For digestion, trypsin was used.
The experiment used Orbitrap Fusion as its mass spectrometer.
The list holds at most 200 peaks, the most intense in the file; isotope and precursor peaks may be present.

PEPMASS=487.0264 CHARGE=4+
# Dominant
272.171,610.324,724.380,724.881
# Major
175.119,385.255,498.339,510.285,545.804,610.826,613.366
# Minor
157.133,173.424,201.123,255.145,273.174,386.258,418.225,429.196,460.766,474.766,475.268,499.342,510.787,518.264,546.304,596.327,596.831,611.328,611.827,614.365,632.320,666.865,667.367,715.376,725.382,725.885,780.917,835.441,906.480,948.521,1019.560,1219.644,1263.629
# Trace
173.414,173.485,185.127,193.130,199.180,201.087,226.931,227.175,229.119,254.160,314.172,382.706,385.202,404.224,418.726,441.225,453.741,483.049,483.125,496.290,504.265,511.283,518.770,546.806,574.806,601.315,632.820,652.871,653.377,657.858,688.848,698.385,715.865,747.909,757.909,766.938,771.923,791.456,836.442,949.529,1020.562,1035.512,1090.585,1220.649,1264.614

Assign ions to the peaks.
175.12 -> y_1 +R, 272.17 -> y_2 +P, 385.26 -> y_3 +L, 193.13 -> y_3^2, 498.34 -> y_4 +L, 613.37 -> y_5 +D, 185.13 -> b_2 +AI, 429.20 -> b_4 +DE, 698.39 -> b_6 +IR, 835.44 -> b_7 +H, 418.23 -> b_7^2, 948.52 -> b_8 +L, 474.77 -> b_8^2, 1019.56 -> b_9 +A, 510.29 -> b_9^2, 545.80 -> b_10^2 +A, 1219.64 -> b_11 +E, 610.32 -> b_11^2, 666.87 -> b_12^2 +I, 724.38 -> b_13^2 +D, 780.92 -> b_14^2 +L, 254.16 -> y_2-H2O, 255.15 -> y_2-NH3, 601.32 -> b_11-H2O^2, 657.86 -> b_12-H2O^2, 715.38 -> b_13-H2O^2, 715.87 -> b_13-NH3^2, 771.92 -> b_14-H2O^2, 157.13 -> a_2, 199.18 -> LL-CO internal, 201.09 -> AE internal, 201.12 -> ID-CO internal, 227.18 -> LL internal, 229.12 -> ID internal, 314.17 -> AEI internal, 273.17 -> y_2 isotope, 386.26 -> y_3 isotope, 418.73 -> b_7^2 isotope, 475.27 -> b_8^2 isotope, 499.34 -> y_4 isotope, 510.79 -> b_9^2 isotope, 546.30 -> b_10^2 isotope, 546.81 -> b_10^2 2nd isotope, 610.83 -> b_11^2 isotope, 611.33 -> b_11^2 2nd isotope, 611.83 -> b_11^2 3rd isotope, 614.37 -> y_5 isotope, 667.37 -> b_12^2 isotope, 724.88 -> b_13^2 isotope, 725.38 -> b_13^2 2nd isotope, 725.89 -> b_13^2 3rd isotope, 836.44 -> b_7 isotope, 949.53 -> b_8 isotope, 1020.56 -> b_9 isotope, 1220.65 -> b_11 isotope

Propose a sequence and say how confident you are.
AIDEIRHLAAEIDLLPR (very strong)

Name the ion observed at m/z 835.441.
m/z 835.441 corresponds to b_7, i.e. the first 7 residues (AIDEIRH), charge 1+.